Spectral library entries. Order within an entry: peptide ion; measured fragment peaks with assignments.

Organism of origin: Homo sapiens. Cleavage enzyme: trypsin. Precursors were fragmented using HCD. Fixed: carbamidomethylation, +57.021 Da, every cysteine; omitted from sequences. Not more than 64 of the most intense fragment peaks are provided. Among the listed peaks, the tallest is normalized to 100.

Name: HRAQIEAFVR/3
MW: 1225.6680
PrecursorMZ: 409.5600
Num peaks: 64
101.071 14 immonium Q
102.055 27 immonium E
110.072 100 immonium H
112.087 8 immonium R-NH3
116.071 9
120.081 56 immonium F
129.102 23
130.086 12
136.076 25
137.104 9
137.117 18
143.118 34
147.113 12
147.587 13 b2^2
155.127 14
158.093 11 y1-NH3
165.077 13
166.061 11
169.109 8
169.134 9
171.022 9
175.119 86 y1
185.128 15
185.165 29
201.124 12
205.354 8
205.359 33
207.113 9
212.140 12
233.138 38
235.119 24
247.135 73 b4^2
251.150 14
256.164 33
257.161 14 y2-NH3
274.188 13 y2
281.166 18
289.680 69
294.167 10 b2
303.677 14 b5^2
365.204 10 b3
368.198 19 b6^2
371.191 10 internal QIE
391.209 13
403.184 12
403.560 10 precursor-H2O^3
403.717 12 b7^2
412.165 13
416.225 11
421.256 36 y3
440.160 27
457.288 11
465.267 12 a4
492.293 82 y4
493.263 54 b4
544.320 44
545.309 14 y9^2
578.352 16 a5
603.326 23 y5-H2O
606.347 13 b5
621.336 56 y5
657.405 12
734.420 8 y6
735.391 8 b6
Estimated confidence: probable, 90%

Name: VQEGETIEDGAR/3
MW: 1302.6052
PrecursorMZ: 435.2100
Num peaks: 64
117.103 3
130.051 1
158.093 6 y1-NH3
175.120 18 y1
181.062 3
187.072 6 internal EG
187.145 5 internal TI-CO
199.073 3
208.954 3
209.607 2 y4^2
210.951 11
211.108 5 b2-NH3
212.947 5
213.088 4
215.140 4 internal TI
227.066 6
228.135 14 b2
229.132 1 y2-NH3
241.083 2
258.110 5 internal QE
268.142 4
270.110 6 internal GET-H2O
286.151 3 y3-NH3
288.121 1 internal GET
298.105 4 internal EGE-H2O
303.179 66 y3
309.121 3
312.157 1
315.131 3 internal QEG
316.116 2 internal EGE
322.919 4
356.690 2
357.177 6 b3
363.132 4
369.180 1
381.140 7
399.152 11
400.200 2 y4-H2O
401.181 2 y4-NH3
414.201 2 b4
417.166 4 internal EGET
417.898 2
418.206 48 y4
426.161 2
427.151 1
444.175 5 internal QEGE
480.211 4
497.238 1
498.224 4
510.186 6
515.246 2 a5
516.234 2
525.235 3 b5-H2O
527.214 4
529.240 23 y5-H2O
543.244 4 b5
547.249 100 y5
595.277 2
599.278 3
608.267 3
609.258 4
626.280 13 b6-H2O
644.295 9 b6
660.332 6 y6
Estimated confidence: secure, 99%

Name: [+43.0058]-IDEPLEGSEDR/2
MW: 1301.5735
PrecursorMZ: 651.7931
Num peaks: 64
101.071 3
102.055 19 immonium E
110.071 6
112.050 100
120.080 9
120.554 1
129.064 2
129.102 64 a1
130.050 3
130.085 2
133.127 3
136.061 67
136.073 3
136.075 2
137.115 7
147.112 2
152.056 53
157.096 31 b1
159.113 2
175.118 12 y1
183.112 2
183.148 13 internal PL-CO
185.055 3
198.442 2
201.122 4
208.069 2
211.108 2
211.143 8 internal PL
213.085 2
216.990 3
217.081 2 internal SE
226.081 4
229.118 16
241.081 3
245.076 31 internal DE
259.090 3
272.122 34 b2
290.143 3 y2
306.046 8
330.058 10
333.315 2
340.185 7 internal EPL
340.992 2
342.128 9 internal DEP
348.069 6
352.272 2
355.068 6
357.807 2
358.157 8
401.167 4 b3
451.711 27 y8^2
469.579 2
506.214 3 y4
563.239 33 y5
674.268 3 y6-H2O
692.283 24 y6
719.357 2
790.322 2
805.368 18 y7
885.393 3 y8-NH3
902.416 88 y8
1031.453 8 y9
1055.594 3
1146.481 27 y10
Estimated confidence: secure, 99%

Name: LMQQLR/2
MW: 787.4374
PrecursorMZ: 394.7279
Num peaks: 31
124.112 4
158.093 2 y1-NH3
169.134 59
175.120 11 y1
197.129 4
199.181 2
217.138 36 a2
240.098 1
245.132 4 b2
260.108 2 internal MQ
263.659 7
271.178 2 y2-NH3
288.204 4 y2
305.991 2
338.184 3 y5^2
352.198 1
376.872 1
381.227 1
399.238 1 y3-NH3
416.264 14 y3
461.247 1
509.283 2
510.271 2
526.315 10 y4-H2O
527.297 13 y4-NH3
544.322 100 y4
560.316 4
658.332 3 y5-NH3
675.363 40 y5
677.360 4
785.812 1
Estimated confidence: secure, 98%

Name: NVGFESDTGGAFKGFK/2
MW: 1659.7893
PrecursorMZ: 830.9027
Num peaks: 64
101.072 9
102.056 12 immonium E
110.072 15
115.087 6
120.081 66 immonium F
127.087 17
129.103 63 y1-H2O
130.087 12 y1-NH3
131.118 5
133.044 5
136.076 28
141.102 21
147.113 20 y1
155.081 6
167.081 5
169.097 23
171.077 5
171.113 5
173.129 6
175.119 18
177.103 34 internal GF-CO
178.054 59
185.092 7
186.089 5 internal GGA
186.124 100 a2
187.108 5
197.092 11 b2-NH3
199.071 6 internal ES-H2O
199.108 8
201.124 8
205.098 20 internal GF
210.026 19
212.103 9
214.119 70 b2
217.081 5 internal ES
226.119 5
226.154 5
227.102 7
233.165 12
240.134 6
242.150 6
254.114 10 b3-NH3
261.160 7
271.141 29 b3
276.171 10 y2-H2O
277.119 6 internal FE
294.182 7 y2
299.172 7
334.139 5 internal GFE
351.203 21 y3
479.299 14 y4
618.241 5
619.324 5
626.371 12 y5
754.432 6 y7
811.447 17 y8
813.147 15
912.497 19 y9
1027.520 8 y10
1114.558 18 y11
1225.590 5 y12-H2O
1237.616 6
1243.595 12 y12
1447.687 9 y14
Estimated confidence: secure, 99%

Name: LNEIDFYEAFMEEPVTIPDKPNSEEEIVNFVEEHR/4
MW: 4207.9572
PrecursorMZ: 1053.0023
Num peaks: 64
120.081 11 immonium F
136.077 6 immonium Y
183.113 5
211.109 6 b2-NH3
228.135 28 b2
244.095 11 internal NE
280.166 8 internal PVT-H2O
298.176 8 internal PVT
340.153 8 b3-NH3
341.184 10 internal PDK
357.178 63 b3
364.151 6 internal YEA
390.135 8 internal MEE
425.240 7
470.264 10 b4
472.207 6 internal NEID
481.819 21
537.202 6 internal FMEE
555.213 7 internal DFYE
570.266 13 y4
585.290 11 b5
608.243 7
619.279 6
626.248 8
669.335 13 y5
723.347 7 y18^3
732.355 7 b6
773.324 6
816.409 15 y6
860.109 10 y22^3
897.392 6
914.432 11 y15^2
914.934 14 y15^2 13C
930.446 34 y7
978.491 7 y16^2
1024.451 6 b8
1026.442 11
1029.518 24 y8
1039.152 9
1039.501 8
1076.020 7 y18-NH3^2
1084.518 100 y18^2
1095.494 9 b9
1139.523 6
1141.071 15 y19^2
1142.586 7 y9
1162.444 5
1191.589 25 y20^2
1241.615 7
1242.593 8 b10
1243.564 6
1247.576 9
1271.636 7 y10
1289.646 94 y22^2
1354.173 17 y23^2
1400.672 6 y11
1418.704 24 y24^2
1419.189 21
1484.208 11 y25^2
1484.711 23 y25^2 13C
1557.750 10 y26^2
1593.767 9
1632.712 5
1827.840 7 b15
Estimated confidence: secure, 99%